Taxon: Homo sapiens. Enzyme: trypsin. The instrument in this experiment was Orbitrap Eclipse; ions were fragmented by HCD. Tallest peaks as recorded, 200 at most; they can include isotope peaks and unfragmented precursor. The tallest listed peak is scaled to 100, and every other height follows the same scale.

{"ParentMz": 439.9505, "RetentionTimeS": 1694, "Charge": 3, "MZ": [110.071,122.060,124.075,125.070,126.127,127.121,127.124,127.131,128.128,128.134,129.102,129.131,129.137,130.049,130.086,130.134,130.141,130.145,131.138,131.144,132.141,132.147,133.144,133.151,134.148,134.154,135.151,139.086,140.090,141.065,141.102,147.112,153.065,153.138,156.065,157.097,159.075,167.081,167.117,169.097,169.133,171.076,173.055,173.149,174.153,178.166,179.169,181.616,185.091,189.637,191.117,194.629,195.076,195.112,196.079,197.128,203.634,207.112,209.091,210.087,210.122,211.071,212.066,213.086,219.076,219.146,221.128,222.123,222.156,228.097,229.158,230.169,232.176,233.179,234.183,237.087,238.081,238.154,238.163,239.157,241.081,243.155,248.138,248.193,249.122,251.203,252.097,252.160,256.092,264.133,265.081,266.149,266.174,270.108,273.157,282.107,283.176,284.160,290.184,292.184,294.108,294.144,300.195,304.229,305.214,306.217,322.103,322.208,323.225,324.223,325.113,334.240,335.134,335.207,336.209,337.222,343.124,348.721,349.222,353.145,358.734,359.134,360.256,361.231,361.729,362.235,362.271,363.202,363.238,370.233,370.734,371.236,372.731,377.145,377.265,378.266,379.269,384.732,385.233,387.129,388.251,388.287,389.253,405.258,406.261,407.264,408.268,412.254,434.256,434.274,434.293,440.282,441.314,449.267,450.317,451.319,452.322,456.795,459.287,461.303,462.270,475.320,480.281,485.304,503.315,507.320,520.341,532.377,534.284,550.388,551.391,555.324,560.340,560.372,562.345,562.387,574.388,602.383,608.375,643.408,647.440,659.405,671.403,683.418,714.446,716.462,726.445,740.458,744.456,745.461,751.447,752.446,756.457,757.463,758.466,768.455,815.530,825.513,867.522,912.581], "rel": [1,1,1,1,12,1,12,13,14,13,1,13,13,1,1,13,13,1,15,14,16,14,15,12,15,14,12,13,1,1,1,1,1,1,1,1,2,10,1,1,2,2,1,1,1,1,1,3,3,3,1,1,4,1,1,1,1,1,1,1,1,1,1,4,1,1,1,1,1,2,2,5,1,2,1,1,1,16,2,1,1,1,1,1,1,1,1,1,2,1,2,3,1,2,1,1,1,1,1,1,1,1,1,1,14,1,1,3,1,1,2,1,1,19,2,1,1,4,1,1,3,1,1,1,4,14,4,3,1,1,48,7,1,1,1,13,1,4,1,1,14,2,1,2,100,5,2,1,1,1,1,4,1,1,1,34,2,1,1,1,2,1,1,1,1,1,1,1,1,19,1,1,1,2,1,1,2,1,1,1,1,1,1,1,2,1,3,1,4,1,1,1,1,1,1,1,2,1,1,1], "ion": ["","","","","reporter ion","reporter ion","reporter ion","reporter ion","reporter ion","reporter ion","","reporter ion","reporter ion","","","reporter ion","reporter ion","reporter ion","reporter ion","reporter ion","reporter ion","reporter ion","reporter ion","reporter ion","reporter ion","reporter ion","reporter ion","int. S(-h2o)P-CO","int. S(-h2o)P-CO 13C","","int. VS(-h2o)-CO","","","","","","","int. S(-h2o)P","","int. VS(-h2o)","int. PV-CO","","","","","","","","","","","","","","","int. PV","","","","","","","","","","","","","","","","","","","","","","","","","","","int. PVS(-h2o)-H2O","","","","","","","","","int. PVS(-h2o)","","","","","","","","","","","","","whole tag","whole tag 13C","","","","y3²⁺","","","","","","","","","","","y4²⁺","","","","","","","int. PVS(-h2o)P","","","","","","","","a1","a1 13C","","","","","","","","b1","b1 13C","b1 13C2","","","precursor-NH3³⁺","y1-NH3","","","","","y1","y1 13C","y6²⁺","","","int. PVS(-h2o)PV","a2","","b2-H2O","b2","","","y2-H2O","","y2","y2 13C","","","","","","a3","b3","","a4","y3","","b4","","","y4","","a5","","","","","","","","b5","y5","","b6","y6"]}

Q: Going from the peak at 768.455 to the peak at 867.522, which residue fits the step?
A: Delta = 99.067; match: valine (V) (residue mass 99.068).

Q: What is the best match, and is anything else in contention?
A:
- (tmtpro)-TPVS(-h2o)PVK(tmtpro), probability 90%

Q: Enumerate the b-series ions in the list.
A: b1, b2, b3, b4, b5 and b6.

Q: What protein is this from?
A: Ribosomal protein S6 kinase beta-1 (RPS6KB1, P23443), residues 444 to 450 (shared; other genes: 1).